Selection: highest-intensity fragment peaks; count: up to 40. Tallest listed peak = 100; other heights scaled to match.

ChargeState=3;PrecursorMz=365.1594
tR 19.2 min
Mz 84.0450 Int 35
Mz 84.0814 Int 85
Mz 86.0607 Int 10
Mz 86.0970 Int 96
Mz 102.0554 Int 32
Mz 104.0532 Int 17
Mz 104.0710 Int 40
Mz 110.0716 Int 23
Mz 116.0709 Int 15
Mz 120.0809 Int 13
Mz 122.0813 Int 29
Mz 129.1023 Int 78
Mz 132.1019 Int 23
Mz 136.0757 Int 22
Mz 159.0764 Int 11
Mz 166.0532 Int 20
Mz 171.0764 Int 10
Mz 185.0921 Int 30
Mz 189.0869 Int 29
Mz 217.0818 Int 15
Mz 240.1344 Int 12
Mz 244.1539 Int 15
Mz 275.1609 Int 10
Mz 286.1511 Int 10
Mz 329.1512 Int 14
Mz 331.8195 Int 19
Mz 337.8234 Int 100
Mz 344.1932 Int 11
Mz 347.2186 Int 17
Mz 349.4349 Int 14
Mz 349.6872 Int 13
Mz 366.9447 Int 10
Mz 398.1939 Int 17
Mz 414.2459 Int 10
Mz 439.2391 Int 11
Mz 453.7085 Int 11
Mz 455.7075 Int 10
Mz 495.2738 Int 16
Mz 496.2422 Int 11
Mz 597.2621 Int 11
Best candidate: SEKDHMVTM[Oxidation]
Probability: 60%
Could also be: SEKDHM[Oxidation]VTM (10%); TSEDSNAQEI (5%); something else (25%)
Ion assignments (best match): E-H2O immonium (84.0450); K-NH3 immonium (84.0814); E immonium (102.0554); M immonium (104.0532); H immonium (110.0716); y1 (166.0532); a2 (189.0869); b2 (217.0818); b8-H2O++ (455.7075); b5 (597.2621)

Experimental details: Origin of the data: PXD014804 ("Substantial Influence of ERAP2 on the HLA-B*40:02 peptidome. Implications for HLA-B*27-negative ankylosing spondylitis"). Derived from Homo sapiens. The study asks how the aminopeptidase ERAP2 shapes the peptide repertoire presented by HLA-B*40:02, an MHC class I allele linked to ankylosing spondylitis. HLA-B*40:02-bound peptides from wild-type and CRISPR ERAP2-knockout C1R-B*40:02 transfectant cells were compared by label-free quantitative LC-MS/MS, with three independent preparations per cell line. Digestion: none; peptides measured without protease treatment. These are HCD spectra acquired on Q Exactive.